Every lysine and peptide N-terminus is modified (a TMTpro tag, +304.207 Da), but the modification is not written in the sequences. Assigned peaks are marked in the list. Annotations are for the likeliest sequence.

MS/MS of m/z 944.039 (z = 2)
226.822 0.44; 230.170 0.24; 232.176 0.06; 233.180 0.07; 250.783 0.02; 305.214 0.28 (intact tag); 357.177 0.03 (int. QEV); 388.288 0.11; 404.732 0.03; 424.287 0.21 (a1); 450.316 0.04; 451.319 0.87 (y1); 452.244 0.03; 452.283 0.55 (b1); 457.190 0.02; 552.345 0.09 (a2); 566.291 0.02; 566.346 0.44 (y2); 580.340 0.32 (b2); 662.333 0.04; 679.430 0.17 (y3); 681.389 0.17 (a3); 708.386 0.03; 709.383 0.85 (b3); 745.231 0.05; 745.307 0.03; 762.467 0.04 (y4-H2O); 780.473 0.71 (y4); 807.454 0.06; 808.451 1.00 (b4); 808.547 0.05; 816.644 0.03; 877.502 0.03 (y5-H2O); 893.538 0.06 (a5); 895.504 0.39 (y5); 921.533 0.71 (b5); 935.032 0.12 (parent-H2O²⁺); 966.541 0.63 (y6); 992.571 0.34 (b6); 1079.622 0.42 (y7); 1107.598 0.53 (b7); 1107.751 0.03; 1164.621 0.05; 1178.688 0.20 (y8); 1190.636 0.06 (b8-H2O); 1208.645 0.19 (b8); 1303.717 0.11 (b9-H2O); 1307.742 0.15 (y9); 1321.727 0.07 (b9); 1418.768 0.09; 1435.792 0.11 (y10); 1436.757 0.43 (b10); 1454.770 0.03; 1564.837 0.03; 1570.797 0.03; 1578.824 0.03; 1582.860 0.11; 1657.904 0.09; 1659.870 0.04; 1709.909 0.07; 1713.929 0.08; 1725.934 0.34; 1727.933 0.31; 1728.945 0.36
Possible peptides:
1. FQEVIADTIDK, probability 99%
Mods: only the fixed ones
Formula: C73[13C]14H141N15[15N]4O26
Cleavages seen: 10 of 10
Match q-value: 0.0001
Order taken from the database: none

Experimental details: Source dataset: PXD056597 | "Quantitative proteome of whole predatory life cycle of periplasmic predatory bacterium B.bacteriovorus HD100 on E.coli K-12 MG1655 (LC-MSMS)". The sample under study is from Bdellovibrio bacteriovorus HD100. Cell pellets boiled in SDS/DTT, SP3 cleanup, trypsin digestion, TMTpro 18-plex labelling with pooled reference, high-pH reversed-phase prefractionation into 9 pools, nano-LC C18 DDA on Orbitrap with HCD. Sample conditions: strain: HD100 and K-12 MG1655; material: cell pellet; genotype: wild type; medium: Ca/HEPES buffer. The digest was prepared with trypsin. The spectra were recorded on Orbitrap Fusion Lumos.